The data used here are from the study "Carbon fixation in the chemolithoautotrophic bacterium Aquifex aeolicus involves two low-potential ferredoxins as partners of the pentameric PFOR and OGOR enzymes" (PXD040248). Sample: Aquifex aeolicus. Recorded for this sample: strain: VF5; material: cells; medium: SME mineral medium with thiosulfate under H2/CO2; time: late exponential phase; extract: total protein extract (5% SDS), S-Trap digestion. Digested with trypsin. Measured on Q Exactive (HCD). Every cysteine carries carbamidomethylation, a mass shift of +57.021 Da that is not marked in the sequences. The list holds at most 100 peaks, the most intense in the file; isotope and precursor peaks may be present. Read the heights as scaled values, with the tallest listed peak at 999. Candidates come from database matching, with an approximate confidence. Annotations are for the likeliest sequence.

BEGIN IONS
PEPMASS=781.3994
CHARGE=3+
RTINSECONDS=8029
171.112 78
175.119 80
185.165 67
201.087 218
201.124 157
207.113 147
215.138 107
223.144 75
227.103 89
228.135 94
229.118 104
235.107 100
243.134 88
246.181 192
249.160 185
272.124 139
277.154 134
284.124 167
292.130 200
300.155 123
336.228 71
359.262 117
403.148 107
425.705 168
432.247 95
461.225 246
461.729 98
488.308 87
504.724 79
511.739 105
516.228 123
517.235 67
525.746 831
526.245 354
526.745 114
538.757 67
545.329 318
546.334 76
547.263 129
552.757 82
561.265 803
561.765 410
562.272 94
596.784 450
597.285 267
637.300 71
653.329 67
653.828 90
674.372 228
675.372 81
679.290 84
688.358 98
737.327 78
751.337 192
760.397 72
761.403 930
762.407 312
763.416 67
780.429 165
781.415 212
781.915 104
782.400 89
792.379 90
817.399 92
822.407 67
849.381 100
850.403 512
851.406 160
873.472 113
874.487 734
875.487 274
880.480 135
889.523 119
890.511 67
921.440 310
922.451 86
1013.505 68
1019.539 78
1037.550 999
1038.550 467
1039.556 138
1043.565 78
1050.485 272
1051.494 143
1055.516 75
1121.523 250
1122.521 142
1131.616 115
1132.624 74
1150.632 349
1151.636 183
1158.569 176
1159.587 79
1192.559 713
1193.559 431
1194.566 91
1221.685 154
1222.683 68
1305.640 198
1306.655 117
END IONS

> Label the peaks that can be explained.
[(246.181, "y2 +VK"), (359.262, "y3 +I"), (488.308, "y4 +E"), (545.329, "y5 +G"), (674.372, "y6 +E"), (761.403, "y7 +S"), (874.487, "y8 +L"), (1037.550, "y9 +Y"), (1150.632, "y10 +I"), (300.155, "b3 +IAD"), (637.300, "b6 +HAE"), (751.337, "b7 +N"), (850.403, "b8 +V"), (425.705, "b8^2"), (921.440, "b9 +A"), (461.225, "b9^2"), (1050.485, "b10 +E"), (525.746, "b10^2"), (1121.523, "b11 +A"), (561.265, "b11^2"), (1192.559, "b12 +A"), (596.784, "b12^2"), (1305.640, "b13 +I"), (653.329, "b13^2"), (1019.539, "y9-H2O"), (1013.505, "y19-NH3^2"), (552.757, "b11-NH3^2"), (822.407, "a8"), (171.112, "VA internal"), (201.087, "AE internal"), (201.124, "LS internal"), (215.138, "EI-CO internal"), (243.134, "EI internal"), (249.160, "IY-CO internal"), (272.124, "AEA internal"), (277.154, "IY internal"), (403.148, "SEGE internal"), (461.729, "b9^2 isotope"), (526.245, "b10^2 isotope"), (526.745, "b10^2 2nd isotope"), (546.334, "y5 isotope"), (561.765, "b11^2 isotope"), (562.272, "b11^2 2nd isotope"), (597.285, "b12^2 isotope"), (653.828, "b13^2 isotope"), (675.372, "y6 isotope"), (762.407, "y7 isotope"), (763.416, "y7 2nd isotope"), (851.406, "b8 isotope"), (875.487, "y8 isotope"), (922.451, "b9 isotope"), (1038.550, "y9 isotope"), (1039.556, "y9 2nd isotope"), (1051.494, "b10 isotope"), (1122.521, "b11 isotope"), (1151.636, "y10 isotope"), (1193.559, "b12 isotope"), (1194.566, "b12 2nd isotope"), (1306.655, "b13 isotope")]

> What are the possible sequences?
IADHAENVAEAAIYLSEGEIVK (0.99)

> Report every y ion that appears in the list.
y2, y3, y4, y5, y6, y7, y8, y9 and y10.